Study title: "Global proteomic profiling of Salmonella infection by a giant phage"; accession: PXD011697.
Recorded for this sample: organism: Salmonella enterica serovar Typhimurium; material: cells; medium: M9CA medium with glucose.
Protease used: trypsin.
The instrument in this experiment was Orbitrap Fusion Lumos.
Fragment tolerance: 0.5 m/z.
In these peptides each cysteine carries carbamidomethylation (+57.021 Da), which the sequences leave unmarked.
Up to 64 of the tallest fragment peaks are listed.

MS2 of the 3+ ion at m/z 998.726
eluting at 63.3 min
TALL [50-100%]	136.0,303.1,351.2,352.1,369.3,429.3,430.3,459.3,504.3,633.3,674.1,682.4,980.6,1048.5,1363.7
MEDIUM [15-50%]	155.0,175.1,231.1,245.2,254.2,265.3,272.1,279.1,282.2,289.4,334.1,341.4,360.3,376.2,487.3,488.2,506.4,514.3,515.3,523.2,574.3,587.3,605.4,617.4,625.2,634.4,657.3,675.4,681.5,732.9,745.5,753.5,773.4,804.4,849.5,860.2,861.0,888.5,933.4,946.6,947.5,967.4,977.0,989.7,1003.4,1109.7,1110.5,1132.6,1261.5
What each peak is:
y1 +R	175.1
y2 +Q	303.1
y4 +GV	459.3
y5 +D	574.3
y6 +T	675.4
y7 +E	804.4
y8 +E	933.4
y9 +D	1048.5
b2 +RD	272.1
b4 +DT	488.2
b6 +WV	773.4
b7 +D	888.5
b8 +D	1003.4
b10 +EE	1261.5
a6	745.5
b5-17 or y6-18	657.3
Y immonium	136.0
Best candidate: RDDTWVDDEEYDDEYDEETDGVQR
Chance of being right: 99%
Next best: none close
Calculated mass: 2993.1595 Da
Matched intensity: 29%
Bonds covered: 14 of 23
Observed mass: 2993.156 Da